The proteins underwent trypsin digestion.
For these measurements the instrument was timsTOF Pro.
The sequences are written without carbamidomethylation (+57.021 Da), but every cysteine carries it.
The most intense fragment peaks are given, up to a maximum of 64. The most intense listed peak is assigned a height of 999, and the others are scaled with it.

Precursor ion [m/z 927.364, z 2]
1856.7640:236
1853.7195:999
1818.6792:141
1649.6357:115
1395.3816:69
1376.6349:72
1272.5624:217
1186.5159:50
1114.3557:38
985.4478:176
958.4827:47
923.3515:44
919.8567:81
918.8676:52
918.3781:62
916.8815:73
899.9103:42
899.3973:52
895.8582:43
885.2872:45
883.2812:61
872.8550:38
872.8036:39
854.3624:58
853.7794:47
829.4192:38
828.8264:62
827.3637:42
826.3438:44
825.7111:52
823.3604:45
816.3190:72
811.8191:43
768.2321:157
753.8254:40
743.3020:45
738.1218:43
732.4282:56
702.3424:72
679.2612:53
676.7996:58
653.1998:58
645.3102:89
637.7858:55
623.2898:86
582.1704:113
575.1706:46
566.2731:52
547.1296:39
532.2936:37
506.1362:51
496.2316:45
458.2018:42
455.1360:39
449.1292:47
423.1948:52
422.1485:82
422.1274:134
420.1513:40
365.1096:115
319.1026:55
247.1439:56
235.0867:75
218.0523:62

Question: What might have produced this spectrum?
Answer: FVFHNPNETDACGCGE - confident, 99%

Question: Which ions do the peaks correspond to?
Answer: 247.1439 b2, 365.1096 y3, 422.1274 y4, 496.2316 FHNP internal, 582.1704 y5, 645.3102 b5, 653.1998 y6, 768.2321 y7, 816.3190 b14-H2O++, 985.4478 b8, 1272.5624 b11, 1649.6357 b14, 1853.7195 p

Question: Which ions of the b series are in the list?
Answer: b2, b5, b8, b11 and b14.

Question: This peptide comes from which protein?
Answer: HesB protein family (CCNA_01934, A0A0H3C942), residues 106 to 121.

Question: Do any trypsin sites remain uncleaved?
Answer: No missed sites.

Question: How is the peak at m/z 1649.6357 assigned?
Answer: The peak at m/z 1649.6357 belongs to b14, i.e. the first 14 residues (FVFHNPNETDACGC), charge 1+.